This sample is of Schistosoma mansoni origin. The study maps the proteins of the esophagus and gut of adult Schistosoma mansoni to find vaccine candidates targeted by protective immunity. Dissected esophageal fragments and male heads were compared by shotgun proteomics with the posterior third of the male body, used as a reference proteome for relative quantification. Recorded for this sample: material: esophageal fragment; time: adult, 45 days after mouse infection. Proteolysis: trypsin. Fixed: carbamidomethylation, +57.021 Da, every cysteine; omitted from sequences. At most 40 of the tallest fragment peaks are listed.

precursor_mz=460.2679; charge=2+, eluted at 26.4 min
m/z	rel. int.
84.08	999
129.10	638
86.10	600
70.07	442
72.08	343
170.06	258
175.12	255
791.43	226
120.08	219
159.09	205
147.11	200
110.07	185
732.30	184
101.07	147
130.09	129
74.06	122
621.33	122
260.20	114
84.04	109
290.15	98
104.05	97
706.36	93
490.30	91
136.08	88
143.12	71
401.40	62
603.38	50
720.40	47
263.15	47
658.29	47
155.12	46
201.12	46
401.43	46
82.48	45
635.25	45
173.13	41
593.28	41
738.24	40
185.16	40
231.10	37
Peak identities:
147.11 y1 +K
260.20 y2 +L
621.33 y5 +TEM
720.40 y6 +V
791.43 y7 +A
129.10 y1-18
130.09 y1-17
72.08 immonium V
74.06 immonium T
84.04 immonium E-18
84.08 immonium K-17
86.10 immonium L/I
104.05 immonium M
Best hit: KAVTEMLK [high, 99%]
Modifications: none
Monoisotopic mass: 918.5208 Da
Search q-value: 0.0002
Precursor neutral mass: 918.521 Da